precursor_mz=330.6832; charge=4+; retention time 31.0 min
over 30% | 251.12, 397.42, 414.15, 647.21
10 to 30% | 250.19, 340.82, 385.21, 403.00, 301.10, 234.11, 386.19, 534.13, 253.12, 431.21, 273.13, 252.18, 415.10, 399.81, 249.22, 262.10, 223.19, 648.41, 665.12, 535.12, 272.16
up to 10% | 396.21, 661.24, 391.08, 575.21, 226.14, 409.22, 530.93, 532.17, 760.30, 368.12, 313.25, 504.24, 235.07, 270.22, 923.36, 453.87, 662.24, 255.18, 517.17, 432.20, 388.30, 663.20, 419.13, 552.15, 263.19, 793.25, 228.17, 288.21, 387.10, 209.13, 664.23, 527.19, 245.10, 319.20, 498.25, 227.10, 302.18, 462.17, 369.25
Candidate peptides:
  LHYIIRDFDK 99%
Chemical formula: C62H94N16O16
Calculated monoisotopic mass: 1318.7034 Da
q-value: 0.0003
Order not fixed by the main ion series: R6-D7, D9-K10
Ions assigned: 262.10 is y2, 409.22 is y3, 340.82 is y5²⁺, 793.25 is y6, 397.42 is y6²⁺, 453.87 is y7²⁺, 403.00 is y9³⁺, 251.12 is b2, 414.15 is b3, 527.19 is b4, 245.10 is y2-NH3, 391.08 is y3-H2O, 396.21 is b3-H2O, 223.19 is a2, 415.10 is b3 iso1

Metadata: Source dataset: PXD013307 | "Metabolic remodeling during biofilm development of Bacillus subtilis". organism=Bacillus subtilis subsp. subtilis NCIB 3610 = ATCC 6051 = DSM 10. Experimental condition: strain: NCIB 3610; material: pellicle biofilm cells; time: 28 h. The digest was prepared with trypsin. Fragmentation mode: HCD. MS2 resolution: low (0.5 m/z tolerance).